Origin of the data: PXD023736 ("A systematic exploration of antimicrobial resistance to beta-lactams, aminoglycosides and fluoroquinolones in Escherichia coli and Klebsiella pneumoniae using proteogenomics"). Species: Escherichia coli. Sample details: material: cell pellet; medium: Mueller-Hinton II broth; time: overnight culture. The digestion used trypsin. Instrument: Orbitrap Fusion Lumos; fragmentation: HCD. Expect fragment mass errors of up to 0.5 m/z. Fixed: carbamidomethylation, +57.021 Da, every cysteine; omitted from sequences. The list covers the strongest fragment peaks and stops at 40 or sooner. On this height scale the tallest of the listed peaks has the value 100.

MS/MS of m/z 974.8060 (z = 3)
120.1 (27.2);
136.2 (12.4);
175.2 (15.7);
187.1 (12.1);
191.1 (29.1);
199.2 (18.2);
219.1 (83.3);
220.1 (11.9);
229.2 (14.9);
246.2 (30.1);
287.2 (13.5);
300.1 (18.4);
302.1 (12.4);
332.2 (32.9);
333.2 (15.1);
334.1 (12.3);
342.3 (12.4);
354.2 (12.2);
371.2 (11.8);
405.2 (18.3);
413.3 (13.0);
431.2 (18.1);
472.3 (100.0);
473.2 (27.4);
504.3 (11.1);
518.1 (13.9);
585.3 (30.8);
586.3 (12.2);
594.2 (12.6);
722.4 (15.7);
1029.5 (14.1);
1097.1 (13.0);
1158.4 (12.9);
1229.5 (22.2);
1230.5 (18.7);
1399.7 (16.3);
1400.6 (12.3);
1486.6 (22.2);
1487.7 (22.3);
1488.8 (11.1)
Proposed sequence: FAIIDAVN[Deamidated]GEEYLSGLAECFHLPEAR
Reliability: 0.40
Could also be: none
Peak identities: 175.2 y1, 246.2 y2, 472.3 y4, 585.3 y5, 722.4 y6, 1029.5 y8, 1158.4 y9, 1229.5 y10, 1399.7 y12, 1486.6 y13, 1097.1 y19^2+, 219.1 b2, 332.2 b3, 229.2 y2-NH3, 191.1 a2, 120.1 imm F, 136.2 imm Y, 473.2 y4 M+1, 586.3 y5 M+1, 1230.5 y10 M+1, 1400.6 y12 M+1, 1487.7 y13 M+1